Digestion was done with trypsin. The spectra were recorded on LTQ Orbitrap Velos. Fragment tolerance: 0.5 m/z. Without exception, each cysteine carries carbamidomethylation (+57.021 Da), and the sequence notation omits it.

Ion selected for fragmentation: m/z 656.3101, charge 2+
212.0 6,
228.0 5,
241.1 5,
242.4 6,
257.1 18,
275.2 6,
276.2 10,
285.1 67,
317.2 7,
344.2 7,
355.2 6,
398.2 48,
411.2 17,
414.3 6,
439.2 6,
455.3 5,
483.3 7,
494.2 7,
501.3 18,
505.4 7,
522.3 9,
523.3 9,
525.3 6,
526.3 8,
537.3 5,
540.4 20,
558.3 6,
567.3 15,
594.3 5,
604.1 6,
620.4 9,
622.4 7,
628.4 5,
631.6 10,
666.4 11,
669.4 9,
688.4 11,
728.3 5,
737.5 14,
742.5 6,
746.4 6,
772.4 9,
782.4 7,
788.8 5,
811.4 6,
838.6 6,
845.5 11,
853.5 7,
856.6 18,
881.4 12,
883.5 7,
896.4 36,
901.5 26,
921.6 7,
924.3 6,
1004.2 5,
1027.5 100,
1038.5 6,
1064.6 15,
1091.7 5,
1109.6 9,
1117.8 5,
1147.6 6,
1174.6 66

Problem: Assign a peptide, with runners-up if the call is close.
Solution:
1) HFMNLEEYTK - almost certain, 99%

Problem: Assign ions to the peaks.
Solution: 257.1 is a2, 285.1 is b2, 398.2 is b3-18, 411.2 is y3, 522.3 is y4-18, 540.4 is y4, 669.4 is y5, 772.4 is b6, 782.4 is y6, 883.5 is b7-18, 896.4 is y7, 901.5 is b7, 1027.5 is y8, 1064.6 is b8, 1147.6 is b9-18, 1174.6 is y9

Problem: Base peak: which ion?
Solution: The annotation at m/z 1027.5 is y8, which stands for the last 8 residues (MNLEEYTK), charge 1+.

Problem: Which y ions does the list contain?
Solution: y3, y4, y5, y6, y7, y8 and y9.

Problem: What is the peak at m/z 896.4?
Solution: m/z: 896.4 | Ion: y7 | Description: the last 7 residues (NLEEYTK), charge 1+

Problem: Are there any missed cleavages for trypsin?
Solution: The peptide contains none.